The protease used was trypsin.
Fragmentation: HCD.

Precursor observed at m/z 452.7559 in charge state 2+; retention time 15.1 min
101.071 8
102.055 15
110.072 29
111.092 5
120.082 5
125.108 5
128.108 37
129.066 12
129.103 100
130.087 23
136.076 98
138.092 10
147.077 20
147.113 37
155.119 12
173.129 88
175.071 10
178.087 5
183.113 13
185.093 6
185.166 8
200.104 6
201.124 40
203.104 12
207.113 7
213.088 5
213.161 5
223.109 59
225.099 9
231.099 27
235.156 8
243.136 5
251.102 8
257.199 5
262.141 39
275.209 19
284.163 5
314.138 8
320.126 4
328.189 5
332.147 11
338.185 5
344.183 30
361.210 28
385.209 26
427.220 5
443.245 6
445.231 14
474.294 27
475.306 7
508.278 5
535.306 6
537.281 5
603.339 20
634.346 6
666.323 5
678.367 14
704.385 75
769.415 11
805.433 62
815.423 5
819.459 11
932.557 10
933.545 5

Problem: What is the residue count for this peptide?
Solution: Its length is 8 residues.

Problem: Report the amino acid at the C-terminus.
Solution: That is lysine (K).

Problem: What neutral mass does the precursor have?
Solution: First m/z − 1.00728, then × 2: 903.497 Da.

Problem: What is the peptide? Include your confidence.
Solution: VTTELVDK
Estimated confidence: 99%

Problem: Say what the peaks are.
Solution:
147.113	y1
262.141	y2
361.210	y3
474.294	y4
603.339	y5
704.385	y6
805.433	y7
201.124	b2
129.103	y1-H2O
130.087	y1-NH3
344.183	y3-NH3
183.113	b2-H2O
284.163	b3-H2O
173.129	a2
314.138	internal TTE-H2O
328.189	internal LVD
332.147	internal TTE
445.231	internal TTEL
102.055	immonium E

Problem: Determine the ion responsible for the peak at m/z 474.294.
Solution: m/z 474.294 is identified as y4, representing the last 4 residues (LVDK), charge 1+.

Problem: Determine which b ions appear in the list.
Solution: b2.

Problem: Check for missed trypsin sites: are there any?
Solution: No, none.

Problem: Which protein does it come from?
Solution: rRNA methyltransferase 1, mitochondrial (MRM1, P25270), residues 166 to 173.